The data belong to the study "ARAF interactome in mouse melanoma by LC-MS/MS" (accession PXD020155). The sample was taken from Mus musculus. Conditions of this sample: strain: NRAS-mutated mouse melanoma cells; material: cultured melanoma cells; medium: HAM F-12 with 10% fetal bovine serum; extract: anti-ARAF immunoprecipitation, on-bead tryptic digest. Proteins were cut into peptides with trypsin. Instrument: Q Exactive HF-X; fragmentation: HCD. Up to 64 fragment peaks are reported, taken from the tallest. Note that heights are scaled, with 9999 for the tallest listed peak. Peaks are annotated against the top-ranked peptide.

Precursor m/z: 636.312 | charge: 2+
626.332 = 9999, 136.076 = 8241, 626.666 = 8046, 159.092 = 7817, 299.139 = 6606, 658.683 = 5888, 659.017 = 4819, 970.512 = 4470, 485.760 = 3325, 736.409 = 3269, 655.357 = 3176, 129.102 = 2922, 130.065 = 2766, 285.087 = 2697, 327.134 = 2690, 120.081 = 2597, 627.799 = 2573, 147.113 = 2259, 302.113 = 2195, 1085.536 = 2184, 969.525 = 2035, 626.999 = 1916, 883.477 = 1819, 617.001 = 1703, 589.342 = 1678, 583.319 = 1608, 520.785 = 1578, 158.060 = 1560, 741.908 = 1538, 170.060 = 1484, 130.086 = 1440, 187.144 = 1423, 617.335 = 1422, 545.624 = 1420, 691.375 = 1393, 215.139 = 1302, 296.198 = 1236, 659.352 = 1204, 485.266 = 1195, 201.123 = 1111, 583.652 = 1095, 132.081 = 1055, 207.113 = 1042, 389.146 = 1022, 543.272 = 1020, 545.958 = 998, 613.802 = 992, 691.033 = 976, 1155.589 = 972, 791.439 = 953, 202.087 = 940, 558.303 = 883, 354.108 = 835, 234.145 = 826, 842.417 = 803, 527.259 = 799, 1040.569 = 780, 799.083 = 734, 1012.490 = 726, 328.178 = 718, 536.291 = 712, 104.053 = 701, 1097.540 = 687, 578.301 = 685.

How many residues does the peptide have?
It contains 10 residues.

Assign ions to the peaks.
y1+ +K (147.113), y2+ +S (234.145), y5+ +QRA (589.342), y6+ +F (736.409), y7+ +F (883.477), y8+ +S (970.512), y8++ (485.760), y9+ +D (1085.536), y9++ (543.272), b2+ +WD (302.113), b3+ +S (389.146), y1-H2O+ (129.102), y1-NH3+ (130.086), parent-NH3++ (627.799), imm F (120.081), imm W (159.092)

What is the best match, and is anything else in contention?
WDSFFQRASK
Reliability: 0.99

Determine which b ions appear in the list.
b2 and b3.